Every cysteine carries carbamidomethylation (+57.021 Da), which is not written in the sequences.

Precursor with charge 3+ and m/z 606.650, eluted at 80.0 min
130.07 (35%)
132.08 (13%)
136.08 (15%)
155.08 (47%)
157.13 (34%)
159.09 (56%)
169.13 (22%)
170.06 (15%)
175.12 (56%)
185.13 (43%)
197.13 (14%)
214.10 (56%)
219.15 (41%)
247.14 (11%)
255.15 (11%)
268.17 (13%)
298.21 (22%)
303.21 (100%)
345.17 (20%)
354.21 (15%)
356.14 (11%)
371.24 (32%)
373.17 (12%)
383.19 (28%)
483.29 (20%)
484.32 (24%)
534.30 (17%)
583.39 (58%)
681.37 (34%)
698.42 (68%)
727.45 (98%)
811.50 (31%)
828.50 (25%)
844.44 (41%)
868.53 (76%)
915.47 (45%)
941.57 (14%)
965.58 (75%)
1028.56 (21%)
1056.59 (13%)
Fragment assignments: 175.12 y1 +R | 303.21 y2 +K | 727.45 y6 | 828.50 y7 +T | 941.57 y8 +L | 1056.59 y9 +D | 373.17 b2 +WW | 345.17 a2 | 159.09 imm W
Proposed peptide: WWFGGGADLTPVLDKR (strong, 90%)
PTMs: none | Molecular formula: C86H124N22O22 | Monoisotopic mass: 1816.9261 Da | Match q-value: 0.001 | Measured neutral mass: 1816.928 Da

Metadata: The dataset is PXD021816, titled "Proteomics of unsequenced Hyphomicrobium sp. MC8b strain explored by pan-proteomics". The sample material stems from Hyphomicrobium sp. MC8b. The sample: strain: MC8b; material: cells; medium: mineral minimal medium; time: exponential phase; genome: PRJEB40967. Digestion was done with trypsin. Acquisition was done on Q Exactive HF.